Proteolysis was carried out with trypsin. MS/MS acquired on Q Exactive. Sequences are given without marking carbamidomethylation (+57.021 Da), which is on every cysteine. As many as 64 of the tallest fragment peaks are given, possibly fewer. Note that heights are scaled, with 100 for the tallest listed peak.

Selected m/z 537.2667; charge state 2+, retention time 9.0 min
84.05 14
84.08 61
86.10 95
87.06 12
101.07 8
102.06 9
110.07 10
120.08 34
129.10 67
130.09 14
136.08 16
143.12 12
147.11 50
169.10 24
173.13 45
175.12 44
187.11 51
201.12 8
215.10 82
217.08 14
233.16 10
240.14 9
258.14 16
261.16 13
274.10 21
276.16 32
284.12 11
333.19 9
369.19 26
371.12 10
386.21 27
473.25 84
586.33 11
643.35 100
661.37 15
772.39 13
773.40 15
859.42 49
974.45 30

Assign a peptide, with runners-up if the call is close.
{"VDSEGISPNR": "99%"}

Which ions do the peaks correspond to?
175.12 (y(1)) | 386.21 (y(3)) | 473.25 (y(4)) | 586.33 (y(5)) | 643.35 (y(6)) | 772.39 (y(7)) | 859.42 (y(8)) | 974.45 (y(9)) | 215.10 (b(2)) | 369.19 (y(3)-NH3) | 284.12 (b(3)-H2O) | 187.11 (a(2)) | 173.13 (int(IS-CO)) | 201.12 (int(IS)) | 217.08 (int(SE)) | 240.14 (int(GIS-H2O)) | 258.14 (int(GIS)) | 274.10 (int(SEG)) | 84.05 (imm E-H2O) | 86.10 (imm L/I) | 87.06 (imm N) | 102.06 (imm E)

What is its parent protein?
Peroxisomal multifunctional enzyme type 2 (Hsd17b4, P51660), residues 302 to 311.

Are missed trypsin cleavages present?
Missed sites: 0.